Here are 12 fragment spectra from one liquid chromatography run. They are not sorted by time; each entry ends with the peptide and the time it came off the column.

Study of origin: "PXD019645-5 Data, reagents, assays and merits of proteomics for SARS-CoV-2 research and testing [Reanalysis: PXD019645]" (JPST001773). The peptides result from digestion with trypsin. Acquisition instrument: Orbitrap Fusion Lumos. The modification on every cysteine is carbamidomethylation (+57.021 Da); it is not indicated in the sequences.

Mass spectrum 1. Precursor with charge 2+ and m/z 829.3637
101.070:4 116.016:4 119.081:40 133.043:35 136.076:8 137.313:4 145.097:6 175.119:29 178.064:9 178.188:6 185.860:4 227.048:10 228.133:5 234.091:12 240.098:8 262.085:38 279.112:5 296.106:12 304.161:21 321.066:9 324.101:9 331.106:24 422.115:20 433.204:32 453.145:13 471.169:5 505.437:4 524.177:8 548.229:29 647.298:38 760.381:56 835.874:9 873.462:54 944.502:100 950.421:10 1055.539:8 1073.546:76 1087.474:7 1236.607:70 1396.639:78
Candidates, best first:
  TCCYEALLVDEER - 99%
Assignments: 133.043: immonium C(cam), 136.076: immonium Y, 175.119: y1, 234.091: a2, 262.085: b2, 296.106: CY-CO internal, 304.161: y2, 321.066: CC internal, 324.101: CY internal, 422.115: b3, 433.204: y3, 453.145: CYE internal, 524.177: CYEA internal, 548.229: y4, 647.298: y5, 760.381: y6, 873.462: y7, 944.502: y8, 1055.539: y9-H2O, 1073.546: y9, 1236.607: y10, 1396.639: y11
tR = 11.0 min

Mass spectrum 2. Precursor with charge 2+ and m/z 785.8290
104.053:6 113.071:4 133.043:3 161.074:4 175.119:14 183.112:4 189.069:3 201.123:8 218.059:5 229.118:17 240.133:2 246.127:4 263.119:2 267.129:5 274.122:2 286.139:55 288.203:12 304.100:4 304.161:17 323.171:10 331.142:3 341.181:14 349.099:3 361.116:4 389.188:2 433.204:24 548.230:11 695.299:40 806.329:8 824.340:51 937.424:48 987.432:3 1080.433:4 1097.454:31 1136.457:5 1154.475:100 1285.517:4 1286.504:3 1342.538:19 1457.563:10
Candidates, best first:
  LDGMGCLEFDEER - 99%
Assignments: 104.053: immonium M, 133.043: immonium C(cam), 161.074: GM-CO internal, 175.119: y1, 189.069: GM internal, 201.123: a2, 218.059: GC internal, 229.118: b2, 246.127: CL-CO internal, 274.122: CL internal, 286.139: b3, 304.161: y2, 331.142: GCL internal, 349.099: MGC internal, 361.116: DGMG internal, 433.204: y3, 548.230: y4, 695.299: y5, 806.329: y6-H2O, 824.340: y6, 937.424: y7, 1080.433: y8-NH3, 1097.454: y8, 1136.457: y9-H2O, 1154.475: y9, 1285.517: y10, 1342.538: y11, 1457.563: y12
tR = 11.5 min

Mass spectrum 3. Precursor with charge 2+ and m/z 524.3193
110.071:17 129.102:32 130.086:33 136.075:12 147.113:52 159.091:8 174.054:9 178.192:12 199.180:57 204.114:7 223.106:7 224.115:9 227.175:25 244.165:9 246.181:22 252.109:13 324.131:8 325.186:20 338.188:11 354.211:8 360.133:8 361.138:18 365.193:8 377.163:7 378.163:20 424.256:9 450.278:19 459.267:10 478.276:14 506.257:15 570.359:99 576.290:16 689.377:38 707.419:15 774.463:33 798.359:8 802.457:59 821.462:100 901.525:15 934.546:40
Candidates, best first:
  ILNHPNIVK - 99%
Assignments: 110.071: immonium H, 129.102: y1-H2O, 130.086: y1-NH3, 147.113: y1, 199.180: a2, 224.115: NH-CO internal, 227.175: b2, 246.181: y2, 252.109: NH internal, 325.186: PNI internal, 354.211: y6^2, 365.193: LNH internal, 424.256: PNIV internal, 450.278: a4, 459.267: y8-NH3^2, 478.276: b4, 570.359: y5, 689.377: b6, 707.419: y6, 774.463: a7, 802.457: b7, 821.462: y7, 901.525: b8, 934.546: y8
tR = 5.1 min

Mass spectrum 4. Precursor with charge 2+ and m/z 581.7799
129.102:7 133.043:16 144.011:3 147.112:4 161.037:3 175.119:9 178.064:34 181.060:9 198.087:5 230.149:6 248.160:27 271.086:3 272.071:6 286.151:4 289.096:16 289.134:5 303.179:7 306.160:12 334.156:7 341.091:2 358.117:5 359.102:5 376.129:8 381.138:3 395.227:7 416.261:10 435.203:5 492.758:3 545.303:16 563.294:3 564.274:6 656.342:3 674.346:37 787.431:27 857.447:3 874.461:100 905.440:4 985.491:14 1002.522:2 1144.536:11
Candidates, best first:
  CQSLEEIQR - 99%
Assignments: 133.043: a1, 175.119: y1, 271.086: b2-H2O, 272.071: b2-NH3, 286.151: y2-NH3, 289.096: b2, 303.179: y2, 358.117: b3-H2O, 359.102: b3-NH3, 376.129: b3, 416.261: y3, 492.758: y8-H2O^2, 545.303: y4, 656.342: y5-H2O, 674.346: y5, 787.431: y6, 874.461: y7, 985.491: y8-NH3, 1002.522: y8
tR = 5.9 min

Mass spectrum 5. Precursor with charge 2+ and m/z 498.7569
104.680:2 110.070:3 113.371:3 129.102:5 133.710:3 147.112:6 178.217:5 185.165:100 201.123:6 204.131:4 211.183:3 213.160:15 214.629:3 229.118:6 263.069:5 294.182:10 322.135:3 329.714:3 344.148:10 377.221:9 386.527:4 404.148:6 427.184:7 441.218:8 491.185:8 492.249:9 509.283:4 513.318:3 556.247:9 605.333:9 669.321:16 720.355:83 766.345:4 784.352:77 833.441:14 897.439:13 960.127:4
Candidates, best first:
  VIDLDM(+15.99)FK - 99%
Assignments: 129.102: y1-H2O, 147.112: y1, 185.165: a2, 201.123: ID-CO internal, 213.160: b2, 229.118: ID internal, 263.069: DM(+15.99) internal, 294.182: y2, 344.148: DLD internal, 377.221: y3-CH4SO, 441.218: y3, 556.247: y4, 605.333: y5-CH4SO, 669.321: y5, 720.355: y6-CH4SO, 766.345: y6-H2O, 784.352: y6, 833.441: y7-CH4SO, 897.439: y7
tR = 10.9 min

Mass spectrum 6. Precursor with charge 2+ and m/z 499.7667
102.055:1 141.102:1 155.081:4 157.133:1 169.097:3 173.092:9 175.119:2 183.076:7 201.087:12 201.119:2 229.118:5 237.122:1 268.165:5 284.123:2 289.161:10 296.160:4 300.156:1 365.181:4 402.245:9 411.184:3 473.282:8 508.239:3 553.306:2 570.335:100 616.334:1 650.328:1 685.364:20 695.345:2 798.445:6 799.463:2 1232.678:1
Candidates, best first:
  EAIDPALGGR - 99%
Assignments: 102.055: a1, 141.102: PA-CO internal, 169.097: PA internal, 173.092: a2, 175.119: y1, 183.076: b2-H2O, 201.087: b2, 229.118: ID internal, 284.123: DPA internal, 289.161: y3, 296.160: b3-H2O, 300.156: AID internal, 402.245: y4, 411.184: b4-H2O, 473.282: y5, 508.239: b5-H2O, 553.306: y6-NH3, 570.335: y6, 685.364: y7, 798.445: y8
tR = 7.3 min

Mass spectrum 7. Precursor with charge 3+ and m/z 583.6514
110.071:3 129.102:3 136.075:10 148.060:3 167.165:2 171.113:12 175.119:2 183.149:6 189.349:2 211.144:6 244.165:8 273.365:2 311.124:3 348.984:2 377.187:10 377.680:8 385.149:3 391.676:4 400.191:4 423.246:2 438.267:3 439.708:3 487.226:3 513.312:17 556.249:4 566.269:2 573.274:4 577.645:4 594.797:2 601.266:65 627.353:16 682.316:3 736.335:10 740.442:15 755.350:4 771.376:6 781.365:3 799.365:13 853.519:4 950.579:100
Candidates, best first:
  REGSGNPTPLINPLAGR - 99%
Assignments: 175.119: y1, 183.149: PL-CO internal, 211.144: PL internal, 391.676: b8-NH3^2, 400.191: b8^2, 438.267: PLIN internal, 439.708: b9-H2O^2, 487.226: b5, 513.312: y5, 573.274: a6, 577.645: prec-H2O^3, 601.266: b6, 627.353: y6, 740.442: y7, 771.376: a8, 781.365: b8-H2O, 799.365: b8, 853.519: y8, 950.579: y9
tR = 9.5 min

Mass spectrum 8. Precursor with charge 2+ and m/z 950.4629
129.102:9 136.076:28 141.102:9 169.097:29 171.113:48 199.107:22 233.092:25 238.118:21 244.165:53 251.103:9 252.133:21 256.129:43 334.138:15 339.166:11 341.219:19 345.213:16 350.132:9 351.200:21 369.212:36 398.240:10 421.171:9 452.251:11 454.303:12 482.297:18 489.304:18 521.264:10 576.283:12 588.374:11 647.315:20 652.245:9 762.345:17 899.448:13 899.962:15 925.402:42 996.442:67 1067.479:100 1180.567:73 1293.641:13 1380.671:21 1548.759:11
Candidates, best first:
  YSTPASLLAAYDACATPK - 99%
Assignments: 129.102: y1-H2O, 136.076: immonium Y, 141.102: PA-CO internal, 169.097: PA internal, 171.113: TP-CO internal, 199.107: TP internal, 233.092: b2-H2O, 238.118: PAS-H2O internal, 244.165: y2, 251.103: b2, 256.129: PAS internal, 334.138: b3-H2O, 345.213: y3, 350.132: AYD internal, 369.212: PASL internal, 398.240: y4-H2O, 421.171: AAYD internal, 482.297: PASLL internal, 576.283: y5, 647.315: y6, 762.345: y7, 925.402: y8, 996.442: y9, 1067.479: y10, 1180.567: y11, 1293.641: y12, 1380.671: y13, 1548.759: y15
tR = 13.2 min

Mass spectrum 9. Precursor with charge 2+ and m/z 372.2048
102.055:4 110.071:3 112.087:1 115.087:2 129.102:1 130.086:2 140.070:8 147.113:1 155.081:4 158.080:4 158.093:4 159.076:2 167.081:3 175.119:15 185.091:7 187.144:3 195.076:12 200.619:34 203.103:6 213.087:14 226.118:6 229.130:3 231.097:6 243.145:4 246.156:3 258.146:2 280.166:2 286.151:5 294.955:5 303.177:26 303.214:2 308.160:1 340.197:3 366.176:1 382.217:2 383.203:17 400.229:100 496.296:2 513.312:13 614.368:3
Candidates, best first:
  ETLPGAR - 99%
Assignments: 102.055: a1, 112.087: immonium R-NH3, 155.081: PG internal, 158.093: y1-NH3, 175.119: y1, 200.619: y4^2, 203.103: a2, 213.087: b2-H2O, 226.118: PGA internal, 229.130: y2-NH3, 231.097: b2, 246.156: y2, 286.151: y3-NH3, 303.177: y3, 382.217: y4-H2O, 383.203: y4-NH3, 400.229: y4, 513.312: y5
tR = 4.3 min

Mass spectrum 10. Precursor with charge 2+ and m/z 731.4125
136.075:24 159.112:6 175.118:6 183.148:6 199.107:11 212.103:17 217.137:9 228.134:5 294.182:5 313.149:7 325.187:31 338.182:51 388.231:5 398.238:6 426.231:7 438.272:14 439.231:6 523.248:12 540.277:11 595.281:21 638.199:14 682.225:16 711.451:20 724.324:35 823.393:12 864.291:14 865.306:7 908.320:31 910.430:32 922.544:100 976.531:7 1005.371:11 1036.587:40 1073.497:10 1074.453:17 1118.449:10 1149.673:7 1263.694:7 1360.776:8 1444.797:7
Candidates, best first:
  TPNLNPNPLINVR - 99%
Assignments: 175.118: y1, 199.107: b2, 313.149: b3, 325.187: PNL internal, 388.231: y3, 398.238: a4, 426.231: b4, 438.272: NPLI internal, 439.231: PNLN internal, 523.248: b5-NH3, 540.277: b5, 711.451: y6, 922.544: y8, 1036.587: y9, 1149.673: y10, 1360.776: y12
tR = 11.3 min

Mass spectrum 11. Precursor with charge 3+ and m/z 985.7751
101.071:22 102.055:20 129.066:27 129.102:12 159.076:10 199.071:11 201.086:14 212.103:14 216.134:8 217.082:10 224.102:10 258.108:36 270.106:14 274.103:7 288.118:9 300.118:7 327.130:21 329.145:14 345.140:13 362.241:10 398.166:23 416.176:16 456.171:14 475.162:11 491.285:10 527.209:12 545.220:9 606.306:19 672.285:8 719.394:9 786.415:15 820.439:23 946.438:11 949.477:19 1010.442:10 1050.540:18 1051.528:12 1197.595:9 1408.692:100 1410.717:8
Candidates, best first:
  GAESAESADAAIMNNDPNFTETIDESKK - 99%
Assignments: 101.071: a2, 102.055: immonium E, 129.066: b2, 129.102: y1-H2O, 159.076: SA internal, 199.071: ES-H2O internal, 201.086: AE internal, 212.103: PN internal, 216.134: SK internal, 217.082: ES internal, 258.108: b3, 270.106: AES-H2O internal, 274.103: SAD internal, 288.118: AES internal, 327.130: b4-H2O, 329.145: ADAA internal, 345.140: b4, 362.241: y3, 398.166: b5-H2O, 416.176: b5, 475.162: MNND internal, 491.285: y4, 527.209: b6-H2O, 545.220: b6, 606.306: y5, 719.394: y6, 820.439: y7, 949.477: y8, 1050.540: y9, 1197.595: y10, 1408.692: y12
tR = 10.6 min

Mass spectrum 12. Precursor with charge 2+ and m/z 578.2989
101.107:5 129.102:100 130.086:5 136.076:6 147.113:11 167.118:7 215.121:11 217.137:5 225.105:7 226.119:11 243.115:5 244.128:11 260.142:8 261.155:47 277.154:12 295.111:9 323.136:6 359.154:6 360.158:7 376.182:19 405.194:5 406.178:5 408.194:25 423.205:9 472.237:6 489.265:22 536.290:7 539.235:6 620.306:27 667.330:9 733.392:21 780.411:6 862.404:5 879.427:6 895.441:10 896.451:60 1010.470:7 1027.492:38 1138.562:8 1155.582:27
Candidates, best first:
  KMYLMLDNK - 99%
Assignments: 101.107: a1, 129.102: y1-H2O, 130.086: y1-NH3, 136.076: immonium Y, 147.113: y1, 243.115: b2-NH3, 244.128: y2-NH3, 260.142: b2, 261.155: y2, 277.154: YL internal, 295.111: MY internal, 359.154: y3-NH3, 360.158: MLD internal, 376.182: y3, 405.194: b3-H2O, 406.178: b3-NH3, 408.194: MYL internal, 423.205: b3, 472.237: y4-NH3, 489.265: y4, 536.290: b4, 539.235: MYLM internal, 620.306: y5, 667.330: b5, 733.392: y6, 780.411: b6, 879.427: y7-NH3, 895.441: b7, 896.451: y7, 1010.470: y8-NH3, 1027.492: y8, 1155.582: prec
tR = 7.8 min